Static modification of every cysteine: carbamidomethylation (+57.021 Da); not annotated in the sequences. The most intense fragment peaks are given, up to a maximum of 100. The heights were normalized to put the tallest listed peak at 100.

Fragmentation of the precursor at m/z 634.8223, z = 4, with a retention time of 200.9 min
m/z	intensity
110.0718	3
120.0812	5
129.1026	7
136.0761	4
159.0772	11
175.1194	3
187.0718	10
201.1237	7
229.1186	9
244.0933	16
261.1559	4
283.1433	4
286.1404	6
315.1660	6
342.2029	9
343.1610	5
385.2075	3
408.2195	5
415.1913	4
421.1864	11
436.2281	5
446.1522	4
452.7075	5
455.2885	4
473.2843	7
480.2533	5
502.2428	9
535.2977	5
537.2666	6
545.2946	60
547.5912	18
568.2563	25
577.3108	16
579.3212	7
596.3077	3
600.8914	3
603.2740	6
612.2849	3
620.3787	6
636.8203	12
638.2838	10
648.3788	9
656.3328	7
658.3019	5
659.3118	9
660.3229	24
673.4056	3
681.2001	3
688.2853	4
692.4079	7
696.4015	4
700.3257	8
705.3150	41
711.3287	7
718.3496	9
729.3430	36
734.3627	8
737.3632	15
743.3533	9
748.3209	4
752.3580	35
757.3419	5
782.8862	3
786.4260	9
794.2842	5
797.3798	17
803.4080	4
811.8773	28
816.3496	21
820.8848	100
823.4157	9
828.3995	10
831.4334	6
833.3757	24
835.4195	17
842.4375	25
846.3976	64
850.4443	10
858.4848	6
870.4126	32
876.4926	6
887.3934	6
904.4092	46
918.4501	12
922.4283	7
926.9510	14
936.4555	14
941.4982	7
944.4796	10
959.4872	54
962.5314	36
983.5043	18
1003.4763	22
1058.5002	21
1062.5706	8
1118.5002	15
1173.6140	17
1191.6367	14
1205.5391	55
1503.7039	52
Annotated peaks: imm H = 110.0718 | imm F = 120.0812 | y1-H2O = 129.1026 | a2 = 159.0772 | b2 = 187.0718 | internal-IS = 201.1237 | internal-VE = 229.1186 | b3 = 244.0933 | y2 = 261.1559 | internal-GVE = 286.1404 | a4 = 315.1660 | internal-EVI = 342.2029 | b4 = 343.1610 | internal-GVEV = 385.2075 | y3 = 421.1864 | internal-VAQH = 436.2281 | y7^2 = 452.7075 | internal-EVII = 455.2885 | y8^2 = 502.2428 | y15^3 = 547.5912 | y4 = 568.2563 | y10^2 = 603.2740 | y5-NH3 = 688.2853 | y5 = 705.3150 | y14-H2O^2 = 743.3533 | y14^2 = 752.3580 | y15-H2O^2 = 811.8773 | y6-NH3 = 816.3496 | y15^2 = 820.8848 | y6 = 833.3757 | y16^2 = 870.4126 | y7-NH3 = 887.3934 | y7 = 904.4092 | y17-NH3^2 = 918.4501 | y17^2 = 926.9510 | y18^2 = 983.5043 | y8 = 1003.4763 | y9 = 1118.5002 | y10 = 1205.5391 | y14 = 1503.7039
Peptide call: DAGVEVIIVHGGAISDVAQHFCNK
Conf.: 99%
Mods: only the fixed ones | Chemical formula: C110H174N32O35S | Monoisotopic mass: 2535.2540 Da | Precursor error: +2.4 ppm | Matched intensity: 50% | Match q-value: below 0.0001 | Protein's organism: Toxoplasma gondii

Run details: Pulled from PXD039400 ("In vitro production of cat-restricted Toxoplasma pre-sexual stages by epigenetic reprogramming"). Organisms in this study: Homo sapiens and Toxoplasma gondii RH. Experimental condition: strain: RH AP2XII-1 mAID / AP2XI-2 mAID; material: infected human foreskin fibroblast cells; genotype: AP2XII-1 and AP2XI-2 conditional double knockdown (auxin-inducible degron); treatment: indole-3-acetic acid (AP2 depletion); time: 48 h; medium: DMEM with 10% fetal bovine serum. Proteins were digested with trypsin. The instrument was Q Exactive HF.